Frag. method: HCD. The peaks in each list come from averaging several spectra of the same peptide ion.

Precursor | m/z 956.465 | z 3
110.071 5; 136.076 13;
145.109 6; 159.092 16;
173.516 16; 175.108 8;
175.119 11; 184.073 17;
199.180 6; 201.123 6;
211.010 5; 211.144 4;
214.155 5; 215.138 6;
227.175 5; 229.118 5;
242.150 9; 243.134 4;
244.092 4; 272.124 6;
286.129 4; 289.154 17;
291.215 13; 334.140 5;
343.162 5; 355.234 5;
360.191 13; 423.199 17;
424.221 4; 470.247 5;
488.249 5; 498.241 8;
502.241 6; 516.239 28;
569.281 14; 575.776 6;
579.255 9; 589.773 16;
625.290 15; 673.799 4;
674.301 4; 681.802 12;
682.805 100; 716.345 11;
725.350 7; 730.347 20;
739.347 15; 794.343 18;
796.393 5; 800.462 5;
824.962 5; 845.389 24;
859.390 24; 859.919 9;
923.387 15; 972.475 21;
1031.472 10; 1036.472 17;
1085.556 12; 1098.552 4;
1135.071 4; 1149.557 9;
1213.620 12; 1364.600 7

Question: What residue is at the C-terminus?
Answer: Arginine (R)

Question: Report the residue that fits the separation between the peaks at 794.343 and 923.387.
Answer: The residue matching the gap of 129.044 is glutamate (E), residue mass 129.043.

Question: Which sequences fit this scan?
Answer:
* (itraq4)-DTHAFEWFADLLQLLESQM(ox)QER (confidence 0.99)

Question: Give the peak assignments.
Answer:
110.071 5 Imm-H; 136.076 13 n/a;
145.109 6 intact tag; 159.092 16 Imm-W;
173.516 16 n/a; 175.108 8 n/a;
175.119 11 y1; 184.073 17 n/a;
199.180 6 int LL-CO; 201.123 6 int DL-CO;
211.010 5 n/a; 211.144 4 n/a;
214.155 5 int LQ-CO; 215.138 6 int LE-CO;
227.175 5 int LL; 229.118 5 int DL;
242.150 9 int LQ; 243.134 4 int LE;
244.092 4 n/a; 272.124 6 n/a;
286.129 4 n/a; 289.154 17 n/a;
291.215 13 n/a; 334.140 5 int FAD;
343.162 5 n/a; 355.234 5 int LLQ;
360.191 13 n/a; 423.199 17 b6++;
424.221 4 n/a; 470.247 5 a3;
488.249 5 n/a; 498.241 8 b3;
502.241 6 n/a; 516.239 28 b7++;
569.281 14 b4; 575.776 6 n/a;
579.255 9 y4; 589.773 16 b8++;
625.290 15 b9++; 673.799 4 b10-H2O++;
674.301 4 b10-H2O++ isotope; 681.802 12 n/a;
682.805 100 b10++; 716.345 11 b5;
725.350 7 n/a; 730.347 20 b11-H2O++;
739.347 15 b11++; 794.343 18 y6;
796.393 5 n/a; 800.462 5 n/a;
824.962 5 n/a; 845.389 24 b6;
859.390 24 y7-CH4SO; 859.919 9 b13++;
923.387 15 y7; 972.475 21 y8-CH4SO;
1031.472 10 b7; 1036.472 17 y8;
1085.556 12 y9-CH4SO; 1098.552 4 n/a;
1135.071 4 n/a; 1149.557 9 y9;
1213.620 12 y10-CH4SO; 1364.600 7 b10

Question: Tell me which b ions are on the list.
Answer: b3, b4, b5, b6, b7, b8, b9, b10, b11 and b13.